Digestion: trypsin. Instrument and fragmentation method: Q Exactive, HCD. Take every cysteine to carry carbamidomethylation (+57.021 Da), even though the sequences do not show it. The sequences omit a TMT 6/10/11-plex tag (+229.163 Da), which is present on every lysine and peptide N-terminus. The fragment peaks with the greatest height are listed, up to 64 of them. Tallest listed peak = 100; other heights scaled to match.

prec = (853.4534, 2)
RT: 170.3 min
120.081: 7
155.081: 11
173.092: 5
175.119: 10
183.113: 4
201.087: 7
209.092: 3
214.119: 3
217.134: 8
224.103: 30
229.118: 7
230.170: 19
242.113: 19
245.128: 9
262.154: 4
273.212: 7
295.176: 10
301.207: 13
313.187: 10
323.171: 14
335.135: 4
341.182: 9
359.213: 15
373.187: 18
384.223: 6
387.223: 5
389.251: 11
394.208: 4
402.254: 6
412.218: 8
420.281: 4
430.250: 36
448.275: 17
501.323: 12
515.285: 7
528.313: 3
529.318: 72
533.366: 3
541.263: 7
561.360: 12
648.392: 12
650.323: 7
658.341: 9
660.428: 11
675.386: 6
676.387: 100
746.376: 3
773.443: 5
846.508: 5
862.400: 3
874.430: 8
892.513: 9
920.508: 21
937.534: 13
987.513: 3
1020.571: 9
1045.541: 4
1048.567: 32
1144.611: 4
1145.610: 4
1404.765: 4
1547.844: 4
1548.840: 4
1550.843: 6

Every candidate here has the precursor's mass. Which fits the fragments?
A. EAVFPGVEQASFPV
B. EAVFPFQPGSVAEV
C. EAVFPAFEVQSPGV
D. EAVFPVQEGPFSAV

Final answer: B, EAVFPFQPGSVAEV. How many b and y ions match? 5 for A, 9 for B, 5 for C and 5 for D.

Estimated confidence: 99%
Annotated peaks:
m/z 658.341: y7
m/z 359.213: b1
m/z 430.250: b2
m/z 529.318: b3
m/z 676.387: b4
m/z 773.443: b5
m/z 920.508: b6
m/z 1048.567: b7
m/z 1145.610: b8
m/z 229.118: y2-H2O
m/z 402.254: a2
m/z 501.323: a3
m/z 648.392: a4
m/z 892.513: a6
m/z 1020.571: a7
m/z 155.081: int. PG
m/z 173.092: int. AE-CO
m/z 201.087: int. AE
m/z 217.134: int. FP-CO
m/z 224.103: int. PGS-H2O
m/z 242.113: int. PGS
m/z 245.128: int. FP
m/z 341.182: int. PGSV
m/z 373.187: int. PFQ
m/z 412.218: int. PGSVA
m/z 541.263: int. PGSVAE
m/z 120.081: Imm-F
m/z 230.170: cleaved tag